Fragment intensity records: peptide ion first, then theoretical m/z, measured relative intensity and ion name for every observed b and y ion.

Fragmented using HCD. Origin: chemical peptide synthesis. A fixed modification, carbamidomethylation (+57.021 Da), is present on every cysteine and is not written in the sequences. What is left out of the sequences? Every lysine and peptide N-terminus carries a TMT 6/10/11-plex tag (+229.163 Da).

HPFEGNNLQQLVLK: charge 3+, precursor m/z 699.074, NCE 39
1. 306.179 50 = b3++
2. 367.229 760 = b1+
3. 370.700 160 = b4++
4. 376.276 690 = y1+
5. 399.211 120 = b5++
6. 456.232 340 = b6++
7. 464.282 30 = b2+
8. 489.360 1000 = y2+
9. 513.254 690 = b7++
10. 569.796 310 = b8++
11. 588.428 720 = y3+
12. 611.350 190 = b3+
13. 633.825 100 = b9++
14. 697.854 70 = b10++
15. 701.512 380 = y4+
16. 740.393 140 = b4+
17. 797.414 70 = b5+
18. 829.571 200 = y5+
19. 911.457 140 = b6+
20. 957.629 90 = y6+
21. 1025.500 220 = b7+
22. 1070.714 10 = y7+
23. 1138.584 100 = b8+
24. 1266.643 60 = b9+

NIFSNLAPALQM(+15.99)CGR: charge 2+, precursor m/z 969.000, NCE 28
1. 344.213 600 = b1+
2. 457.297 800 = b2+
3. 604.366 400 = b3+
4. 691.398 200 = b4+
5. 805.441 400 = b5+
6. 918.525 600 = b6+
7. 948.439 800 = y8+
8. 989.562 1000 = b7+
9. 1019.476 200 = y9+

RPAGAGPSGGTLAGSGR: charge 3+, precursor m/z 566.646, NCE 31
1. 175.119 340 = y1+
2. 193.639 80 = b1++
3. 232.140 70 = y2+
4. 277.684 60 = b3++
5. 280.661 60 = y6++
6. 306.195 70 = b4++
7. 319.172 90 = y3+
8. 341.714 220 = b5++
9. 370.224 520 = b6++
10. 376.194 630 = y4+
11. 386.271 140 = b1+
12. 418.751 450 = b7++
13. 447.231 1000 = y5+
14. 462.267 580 = b8++
15. 480.249 640 = y11++
16. 490.777 370 = b9++
17. 508.760 290 = y12++
18. 519.288 470 = b10++
19. 544.278 50 = y13++
20. 560.315 680 = y6+
21. 569.812 930 = b11++
22. 611.383 50 = b4+
23. 626.354 940 = b12++
24. 656.834 130 = y16++
25. 661.363 310 = y7+
26. 661.873 750 = b13++
27. 682.420 160 = b5+
28. 690.383 470 = b14++
29. 718.384 460 = y8+
30. 733.899 300 = b15++
31. 739.441 400 = b6+
32. 762.410 380 = b16++
33. 775.406 870 = y9+
34. 862.438 680 = y10+
35. 923.526 30 = b8+
36. 959.490 310 = y11+
37. 980.547 40 = b9+
38. 1016.512 200 = y12+
39. 1037.569 60 = b10+
40. 1087.549 60 = y13+
41. 1138.617 100 = b11+
42. 1144.571 40 = y14+
43. 1312.660 50 = y16+

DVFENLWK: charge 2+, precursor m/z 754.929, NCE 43
1. 345.197 1000 = b1+
2. 376.276 420 = y1+
3. 444.266 410 = b2+
4. 562.355 310 = y2+
5. 591.334 240 = b3+
6. 675.439 100 = y3+
7. 720.377 300 = b4+
8. 789.482 60 = y4+
9. 834.419 420 = b5+
10. 918.525 40 = y5+
11. 947.504 90 = b6+
12. 1065.593 40 = y6+
13. 1133.583 10 = b7+
14. 1164.661 20 = y7+

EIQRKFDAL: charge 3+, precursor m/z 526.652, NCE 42
1. 132.102 310 = y1+
2. 203.139 167 = y2+
3. 359.213 1000 = b1+
4. 378.732 214 = b4++
5. 472.297 810 = b2+
6. 489.800 24 = y6++
7. 553.830 191 = y7++
8. 600.355 286 = b3+
9. 688.409 48 = b7++
10. 756.457 143 = b4+
11. 822.492 95 = y5+

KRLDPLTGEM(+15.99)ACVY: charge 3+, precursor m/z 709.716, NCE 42
1. 182.081 120 = y1+
2. 281.150 40 = y2+
3. 294.218 40 = b1++
4. 372.268 20 = b2++
5. 428.810 30 = b3++
6. 486.324 1000 = b4++
7. 534.850 10 = b5++
8. 587.428 50 = b1+
9. 591.392 70 = b6++
10. 641.916 40 = b7++
11. 670.427 140 = b8++
12. 734.948 470 = b9++
13. 808.466 40 = b10++
14. 971.640 80 = b4+

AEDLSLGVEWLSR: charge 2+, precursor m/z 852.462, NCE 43
1. 175.119 550 = y1+
2. 262.151 180 = y2+
3. 301.207 350 = b1+
4. 375.235 100 = y3+
5. 430.250 280 = b2+
6. 545.277 1000 = b3+
7. 561.314 430 = y4+
8. 658.361 240 = b4+
9. 690.357 50 = y5+
10. 745.393 380 = b5+
11. 789.425 30 = y6+
12. 846.447 90 = y7+
13. 858.477 120 = b6+
14. 915.498 420 = b7+
15. 959.531 50 = y8+
16. 1014.567 120 = b8+
17. 1046.563 90 = y9+
18. 1143.609 140 = b9+
19. 1159.647 240 = y10+
20. 1274.674 50 = y11+
21. 1403.717 20 = y12+
22. 1529.805 10 = b12+